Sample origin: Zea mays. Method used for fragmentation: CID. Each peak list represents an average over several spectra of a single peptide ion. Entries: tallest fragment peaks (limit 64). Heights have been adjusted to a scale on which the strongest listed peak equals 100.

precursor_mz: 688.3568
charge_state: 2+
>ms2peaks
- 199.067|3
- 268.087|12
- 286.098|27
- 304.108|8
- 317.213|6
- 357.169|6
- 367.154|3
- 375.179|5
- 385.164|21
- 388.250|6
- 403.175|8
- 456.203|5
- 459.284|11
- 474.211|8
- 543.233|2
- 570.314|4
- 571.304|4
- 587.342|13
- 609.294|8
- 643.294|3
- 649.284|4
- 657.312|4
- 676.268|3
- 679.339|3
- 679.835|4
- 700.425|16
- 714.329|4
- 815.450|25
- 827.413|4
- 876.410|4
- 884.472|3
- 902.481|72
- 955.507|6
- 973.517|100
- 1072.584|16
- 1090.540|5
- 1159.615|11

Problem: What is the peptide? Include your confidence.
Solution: DTSVASDLQAAGLK - 0.99

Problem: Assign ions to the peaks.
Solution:
y10 973.517
y9 902.481
b3-H2O 286.098
y8 815.450
b4-H2O 385.164
y7 700.425
y11 1072.584
y6 587.342
y12 1159.615
y5 459.284
b3 304.108
b4 403.175
b5 474.211
y4 388.250
y10-H2O 955.507
y3 317.213
internal DLQ 357.169
b5-H2O 456.203
a4 375.179
y12-H2O^2 571.304
y6-NH3 570.314
parent-NH3^2 679.835
b2-H2O 199.067
y9-H2O 884.472
parent-H2O^2 679.339
b7 676.268
b6-H2O 543.233